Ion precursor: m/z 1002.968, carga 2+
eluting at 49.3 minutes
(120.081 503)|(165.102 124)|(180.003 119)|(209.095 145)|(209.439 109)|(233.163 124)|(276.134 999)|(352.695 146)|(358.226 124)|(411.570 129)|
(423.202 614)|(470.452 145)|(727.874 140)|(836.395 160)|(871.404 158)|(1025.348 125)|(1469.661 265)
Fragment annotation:
871.404: y7
1469.661: y12
276.134: b2 +FQ
423.202: b3 +F
120.081: F immonium
Interpretation: FQFIPDEKETDNQEHK (probable, 90%)
Mods: none
Theoretical neutral mass: 2003.9225 Da
Matched intensity: 61%
Backbone bonds with an ion: 4 of 15

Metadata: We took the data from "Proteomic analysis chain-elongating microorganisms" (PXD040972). Sample conditions: organism: Clostridium kluyveri-dominated enrichment culture; material: cell pellet; medium: mineral medium. The digestion used trypsin. Acquisition: HCD on Q Exactive.